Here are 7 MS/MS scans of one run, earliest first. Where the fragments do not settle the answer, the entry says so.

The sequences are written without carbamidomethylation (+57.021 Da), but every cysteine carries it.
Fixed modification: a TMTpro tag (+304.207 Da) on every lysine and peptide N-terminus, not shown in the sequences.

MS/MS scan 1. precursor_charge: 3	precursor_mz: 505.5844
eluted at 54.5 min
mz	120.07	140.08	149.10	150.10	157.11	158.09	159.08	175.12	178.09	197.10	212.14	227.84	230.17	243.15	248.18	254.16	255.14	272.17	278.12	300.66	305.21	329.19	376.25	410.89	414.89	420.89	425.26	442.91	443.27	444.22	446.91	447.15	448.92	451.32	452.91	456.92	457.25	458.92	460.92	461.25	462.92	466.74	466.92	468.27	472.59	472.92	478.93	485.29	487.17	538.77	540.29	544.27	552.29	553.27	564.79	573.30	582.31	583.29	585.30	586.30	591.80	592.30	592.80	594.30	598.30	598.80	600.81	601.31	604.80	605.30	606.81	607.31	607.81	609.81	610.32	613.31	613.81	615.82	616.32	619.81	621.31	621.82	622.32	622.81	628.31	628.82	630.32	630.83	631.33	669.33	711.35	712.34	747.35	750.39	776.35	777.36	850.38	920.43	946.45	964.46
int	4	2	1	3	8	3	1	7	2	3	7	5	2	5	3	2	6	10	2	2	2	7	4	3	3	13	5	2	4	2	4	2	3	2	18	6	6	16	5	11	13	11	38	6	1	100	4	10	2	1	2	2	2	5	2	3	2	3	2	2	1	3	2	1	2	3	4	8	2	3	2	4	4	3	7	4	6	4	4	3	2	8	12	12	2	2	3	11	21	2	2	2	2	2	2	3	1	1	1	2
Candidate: AS[Phospho]SREDGRPR - medium; alternatively ASS[Phospho]REDGRPR - very low
Same sequence; the site is what is uncertain.
Species: Homo sapiens
Ions assigned for the first candidate:
ion	m/z
y1-H2O	157.11
y1-NH3	158.09
y1	175.12
y4++	243.15
y2-H2O	254.16
y2-NH3	255.14
y2	272.17
y5++	300.66
whole tag	305.21
b1	376.25
b6-H3PO4++	466.74
y4-NH3	468.27
precursor-H3PO4+++	472.92
y4	485.29
b8-H3PO4++	573.30
y5-H2O	582.31
y5-NH3	583.29
y6-H2O	711.35
y6-NH3	712.34

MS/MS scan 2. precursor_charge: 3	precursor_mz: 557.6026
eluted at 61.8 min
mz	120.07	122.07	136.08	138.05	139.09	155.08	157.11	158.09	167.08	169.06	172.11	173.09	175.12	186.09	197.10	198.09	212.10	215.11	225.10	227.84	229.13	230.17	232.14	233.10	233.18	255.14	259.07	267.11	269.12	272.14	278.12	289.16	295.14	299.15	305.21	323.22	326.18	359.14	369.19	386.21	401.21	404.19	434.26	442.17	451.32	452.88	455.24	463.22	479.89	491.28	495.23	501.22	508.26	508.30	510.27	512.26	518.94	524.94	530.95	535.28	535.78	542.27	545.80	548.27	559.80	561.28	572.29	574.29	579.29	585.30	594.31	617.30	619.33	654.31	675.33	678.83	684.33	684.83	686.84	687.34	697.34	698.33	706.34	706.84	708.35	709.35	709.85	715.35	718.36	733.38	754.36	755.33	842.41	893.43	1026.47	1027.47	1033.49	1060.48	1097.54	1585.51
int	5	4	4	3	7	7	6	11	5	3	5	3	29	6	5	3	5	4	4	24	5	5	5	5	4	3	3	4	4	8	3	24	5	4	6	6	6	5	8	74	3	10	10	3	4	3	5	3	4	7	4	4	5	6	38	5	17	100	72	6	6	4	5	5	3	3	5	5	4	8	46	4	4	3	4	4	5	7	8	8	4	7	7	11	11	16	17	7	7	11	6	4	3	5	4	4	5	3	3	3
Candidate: EGQGGAGRTS[Phospho]PGGR - high
Species: Homo sapiens
Residues whose order the peaks leave open: A6-T9
Ions assigned:
ion	m/z
y1-H2O	157.11
y1-NH3	158.09
y1	175.12
internal-GGA	186.09
internal-PGG	212.10
y2-NH3	215.11
y2	232.14
y3-NH3	272.14
y3	289.16
whole tag	305.21
y4-NH3	369.19
y4	386.21
b1	434.26
y5-H3PO4	455.24
b2	491.28
precursor-H3PO4+++	524.94
b9++	559.80
b10-H3PO4++	594.31
b3	619.33
b5	733.38

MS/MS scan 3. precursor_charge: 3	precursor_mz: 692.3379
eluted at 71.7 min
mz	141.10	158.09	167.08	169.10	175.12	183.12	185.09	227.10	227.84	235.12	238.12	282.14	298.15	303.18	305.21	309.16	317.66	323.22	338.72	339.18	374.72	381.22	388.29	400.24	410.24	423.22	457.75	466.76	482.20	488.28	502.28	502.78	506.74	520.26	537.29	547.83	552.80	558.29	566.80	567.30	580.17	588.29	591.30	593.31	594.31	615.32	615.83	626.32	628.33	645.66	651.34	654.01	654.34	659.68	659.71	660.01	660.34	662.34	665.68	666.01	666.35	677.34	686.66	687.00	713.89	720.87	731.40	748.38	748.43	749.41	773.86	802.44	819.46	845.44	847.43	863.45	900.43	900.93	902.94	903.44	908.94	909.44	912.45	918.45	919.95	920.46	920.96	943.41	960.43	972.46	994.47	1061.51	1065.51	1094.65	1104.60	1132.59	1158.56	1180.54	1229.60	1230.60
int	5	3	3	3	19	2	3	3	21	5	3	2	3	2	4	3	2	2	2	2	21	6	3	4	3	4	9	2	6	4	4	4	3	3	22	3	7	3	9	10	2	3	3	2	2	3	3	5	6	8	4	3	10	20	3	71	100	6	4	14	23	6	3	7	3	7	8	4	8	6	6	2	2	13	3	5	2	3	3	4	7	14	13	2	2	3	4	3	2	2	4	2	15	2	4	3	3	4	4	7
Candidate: RTADAPSEPAAS[Phospho]PHQR - high
Species: Homo sapiens
Residues whose order the peaks leave open: R1-D4, P6-S7, A10-S12, P13-H14
Ions assigned:
ion	m/z
y1-NH3	158.09
y1	175.12
y2	303.18
whole tag	305.21
y6-H3PO4++	339.18
b4++	374.72
b5++	410.24
y8-H3PO4++	423.22
b7++	502.28
b7++ 13C	502.78
y4-NH3	520.26
y4	537.29
b8++	566.80
b8++ 13C	567.30
b9++	615.32
b9++ 13C	615.83
precursor-H3PO4+++	659.68
y6-H3PO4	677.34
precursor-NH3+++	686.66
b12-H3PO4++	720.87
b4-NH3	731.40
y7-H3PO4	748.38
b4	748.43
b5-NH3	802.44
b5	819.46
y8-H3PO4	845.44
y8	943.41
y10-H3PO4	1061.51
a8	1104.60
b8	1132.59
y11-H3PO4	1158.56
y12-H3PO4	1229.60

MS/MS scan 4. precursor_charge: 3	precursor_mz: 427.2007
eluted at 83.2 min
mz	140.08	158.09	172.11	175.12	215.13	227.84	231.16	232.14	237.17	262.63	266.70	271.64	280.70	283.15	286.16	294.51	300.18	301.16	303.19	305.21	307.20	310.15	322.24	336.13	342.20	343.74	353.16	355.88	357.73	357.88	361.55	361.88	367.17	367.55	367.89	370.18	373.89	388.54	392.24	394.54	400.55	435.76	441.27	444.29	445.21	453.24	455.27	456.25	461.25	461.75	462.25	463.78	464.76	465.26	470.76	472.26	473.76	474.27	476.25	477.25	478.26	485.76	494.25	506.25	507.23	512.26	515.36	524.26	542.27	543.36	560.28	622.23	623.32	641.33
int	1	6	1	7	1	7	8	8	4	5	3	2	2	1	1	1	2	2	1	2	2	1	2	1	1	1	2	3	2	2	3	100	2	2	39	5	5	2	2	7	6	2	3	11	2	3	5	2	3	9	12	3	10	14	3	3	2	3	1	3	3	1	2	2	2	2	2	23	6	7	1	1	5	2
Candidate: RVPGS[Phospho]S[Phospho]GR - fairly high
Species: Homo sapiens
Residues whose order the peaks leave open: P3-G4
Ions assigned:
ion	m/z
y1-NH3	158.09
y1	175.12
b1++	231.16
y2	232.14
b2++	280.70
y3-H3PO4	301.16
whole tag	305.21
b4++	357.73
b5-H3PO4++	392.24
precursor-H3PO4+++	394.54
b2-NH3	543.36
y6-H3PO4	622.23

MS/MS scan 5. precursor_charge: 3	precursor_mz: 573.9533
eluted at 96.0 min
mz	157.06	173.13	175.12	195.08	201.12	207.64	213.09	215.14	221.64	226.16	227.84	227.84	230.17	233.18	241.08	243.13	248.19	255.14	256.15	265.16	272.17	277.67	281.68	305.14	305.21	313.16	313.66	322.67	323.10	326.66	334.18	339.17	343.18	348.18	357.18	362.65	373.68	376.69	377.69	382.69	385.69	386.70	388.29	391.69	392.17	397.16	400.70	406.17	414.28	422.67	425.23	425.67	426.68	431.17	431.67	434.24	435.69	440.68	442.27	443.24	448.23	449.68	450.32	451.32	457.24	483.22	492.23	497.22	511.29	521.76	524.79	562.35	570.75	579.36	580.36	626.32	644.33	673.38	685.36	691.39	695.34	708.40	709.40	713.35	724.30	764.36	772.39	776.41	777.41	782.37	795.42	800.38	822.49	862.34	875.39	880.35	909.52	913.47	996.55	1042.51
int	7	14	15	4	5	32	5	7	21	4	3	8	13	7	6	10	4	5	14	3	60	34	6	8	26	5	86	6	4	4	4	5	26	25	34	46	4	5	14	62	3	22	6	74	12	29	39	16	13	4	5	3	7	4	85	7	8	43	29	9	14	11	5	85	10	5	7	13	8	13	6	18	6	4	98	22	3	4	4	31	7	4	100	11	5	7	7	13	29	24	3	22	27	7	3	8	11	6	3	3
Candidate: HS[Phospho]DSSLEEK - high
Species: Homo sapiens
Residues whose order the peaks leave open: none
Ions assigned:
ion	m/z
internal-SL-CO	173.13
internal-SL	201.12
internal-LE-CO	215.14
b1++	221.64
y1++	226.16
internal-LE	243.13
b2-H3PO4++	256.15
y2-H2O++	281.68
b2++	305.14
whole tag	305.21
b3-H3PO4++	313.66
b4-H3PO4++	357.18
b3++	362.65
b4-H2O++	397.16
b5-H3PO4++	400.70
b4++	406.17
a1	414.28
b5-H2O++	440.68
b1	442.27
b5++	449.68
y1	451.32
b6-H3PO4++	457.24
b6-H2O++	497.22
b2-H3PO4	511.29
b7-H3PO4++	521.76
y2-H2O	562.35
b7++	570.75
y2	580.36
b3-H3PO4	626.32
y3-H2O	691.39
y3	709.40
b4-H3PO4	713.35
b3	724.30
b5-H3PO4	800.38
y4	822.49
b5-H2O	880.35
y5	909.52
b6-H3PO4	913.47
y6	996.55
b7-H3PO4	1042.51

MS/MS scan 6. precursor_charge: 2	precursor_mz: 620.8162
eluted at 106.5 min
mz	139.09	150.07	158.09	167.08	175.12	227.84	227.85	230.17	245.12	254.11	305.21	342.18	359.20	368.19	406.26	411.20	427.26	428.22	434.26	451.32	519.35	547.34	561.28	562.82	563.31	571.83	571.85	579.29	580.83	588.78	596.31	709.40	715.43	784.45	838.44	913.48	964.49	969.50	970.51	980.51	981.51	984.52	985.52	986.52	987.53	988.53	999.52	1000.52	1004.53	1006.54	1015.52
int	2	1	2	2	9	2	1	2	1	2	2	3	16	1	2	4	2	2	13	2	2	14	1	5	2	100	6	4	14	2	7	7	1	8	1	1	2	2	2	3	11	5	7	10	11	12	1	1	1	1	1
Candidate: EIPAS[Phospho]PSR - high
Species: Homo sapiens
Residues whose order the peaks leave open: P3-A4, P6-S7
Ions assigned:
ion	m/z
y1-NH3	158.09
y1	175.12
y2-NH3	245.12
whole tag	305.21
y3-NH3	342.18
y3	359.20
a1	406.26
y4-H3PO4	428.22
b1	434.26
a2	519.35
b2	547.34
precursor-H3PO4++	571.83
y6-H3PO4	596.31
y7-H3PO4	709.40
b4	715.43
b5-H3PO4	784.45

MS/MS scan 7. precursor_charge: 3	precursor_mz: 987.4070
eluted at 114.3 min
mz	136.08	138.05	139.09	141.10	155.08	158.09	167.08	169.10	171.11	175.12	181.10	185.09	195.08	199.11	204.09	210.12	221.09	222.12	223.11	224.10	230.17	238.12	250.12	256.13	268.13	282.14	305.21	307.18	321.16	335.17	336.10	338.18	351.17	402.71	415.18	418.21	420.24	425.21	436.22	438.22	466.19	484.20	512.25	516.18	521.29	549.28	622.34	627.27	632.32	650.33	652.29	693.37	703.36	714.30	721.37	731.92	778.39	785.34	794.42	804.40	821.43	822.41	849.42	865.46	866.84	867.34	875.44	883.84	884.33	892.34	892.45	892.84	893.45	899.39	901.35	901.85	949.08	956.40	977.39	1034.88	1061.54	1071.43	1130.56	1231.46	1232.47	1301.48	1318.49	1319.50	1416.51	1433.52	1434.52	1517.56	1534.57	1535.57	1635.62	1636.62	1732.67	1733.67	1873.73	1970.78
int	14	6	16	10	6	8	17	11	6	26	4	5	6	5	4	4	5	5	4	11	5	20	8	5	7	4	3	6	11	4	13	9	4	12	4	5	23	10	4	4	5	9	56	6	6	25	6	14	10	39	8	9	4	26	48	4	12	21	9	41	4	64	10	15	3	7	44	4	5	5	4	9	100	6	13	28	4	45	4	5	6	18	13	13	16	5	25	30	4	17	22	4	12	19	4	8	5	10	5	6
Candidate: DETATAPAS[Phospho]PTTDSCDGNASDSSYR - high
Species: Homo sapiens
Residues whose order the peaks leave open: P7-A8
Ions assigned:
ion	m/z
immonium Y	136.08
internal-AP-CO	141.10
y1-NH3	158.09
internal-AP	169.10
internal-PT-CO	171.11
y1	175.12
internal-PT-H2O	181.10
internal-PT	199.11
whole tag	305.21
y2-NH3	321.16
internal-PAS[Phospho]	336.10
y2	338.18
internal-PTTD	415.18
b1	420.24
y3	425.21
y4	512.25
a2	521.29
b2	549.28
a3	622.34
y5	627.27
b3-H2O	632.32
b3	650.33
a4	693.37
b4-H2O	703.36
y6	714.30
b4	721.37
y7	785.34
a5	794.42
b5-H2O	804.40
b5	822.41
a6	865.46
y16++	866.84
b6-H2O	875.44
b6	893.45
y8	899.39
y17-H3PO4++	901.35
y17-H3PO4++ 13C	901.85
y9	956.40
b8	1061.54
y10	1071.43
b9-H3PO4	1130.56
y11	1231.46
y11 13C	1232.47
y12	1318.49
y12 13C	1319.50
y13	1433.52
y13 13C	1434.52
y14	1534.57
y14 13C	1535.57
y15	1635.62
y15 13C	1636.62
y16	1732.67

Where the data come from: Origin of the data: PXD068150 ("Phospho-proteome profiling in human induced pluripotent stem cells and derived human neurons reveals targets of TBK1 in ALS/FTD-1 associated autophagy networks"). The sample was prepared from Homo sapiens. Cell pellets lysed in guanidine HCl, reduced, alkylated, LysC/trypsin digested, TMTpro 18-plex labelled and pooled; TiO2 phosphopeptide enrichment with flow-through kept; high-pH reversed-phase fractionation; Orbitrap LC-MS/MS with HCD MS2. Sample conditions: method: TMTpro 18-plex, Orbitrap HCD MS2. Digest: trypsin. Fragmentation: HCD.